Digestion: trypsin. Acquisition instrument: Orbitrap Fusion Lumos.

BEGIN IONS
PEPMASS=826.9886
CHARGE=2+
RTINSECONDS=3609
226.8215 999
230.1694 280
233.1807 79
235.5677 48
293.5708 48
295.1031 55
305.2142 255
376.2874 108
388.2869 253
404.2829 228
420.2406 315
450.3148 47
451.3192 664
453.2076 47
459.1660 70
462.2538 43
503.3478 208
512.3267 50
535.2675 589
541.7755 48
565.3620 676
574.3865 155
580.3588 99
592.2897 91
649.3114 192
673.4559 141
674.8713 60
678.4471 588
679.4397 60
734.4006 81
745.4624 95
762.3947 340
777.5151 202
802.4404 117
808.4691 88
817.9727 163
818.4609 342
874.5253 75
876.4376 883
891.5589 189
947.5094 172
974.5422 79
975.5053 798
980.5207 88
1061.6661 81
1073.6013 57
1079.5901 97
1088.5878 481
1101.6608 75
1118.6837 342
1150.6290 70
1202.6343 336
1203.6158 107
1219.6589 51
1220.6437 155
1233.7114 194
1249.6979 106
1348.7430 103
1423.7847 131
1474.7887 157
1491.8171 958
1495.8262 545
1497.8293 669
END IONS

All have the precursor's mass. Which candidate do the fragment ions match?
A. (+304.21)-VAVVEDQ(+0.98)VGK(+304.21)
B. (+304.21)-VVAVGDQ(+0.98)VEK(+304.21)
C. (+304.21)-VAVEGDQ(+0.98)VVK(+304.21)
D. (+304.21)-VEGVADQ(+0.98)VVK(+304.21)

Candidate B, (+304.21)-VVAVGDQ(+0.98)VEK(+304.21). Matched b and y ions: 7 for A, 15 for B, 5 for C and 3 for D.

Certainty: 99%
Peak identities: y1+ +K(+304.21) 451.3192, y2+ +E 580.3588, y3+ +V 679.4397, y4+ +Q(+0.98) 808.4691, y5++ +D 462.2538, y6+ +G 980.5207, y7+ +V 1079.5901, y8+ +A 1150.6290, y9+ +V 1249.6979, b1+ +(+304.21)-V 404.2829, b2+ +V 503.3478, b3+ +A 574.3865, b4+ +V 673.4559, b7+ +GDQ(+0.98) 974.5422, b8+ +V 1073.6013, a1+ 376.2874, p-H2O++ 817.9727, p-NH3++ 818.4609, tag ion 305.2142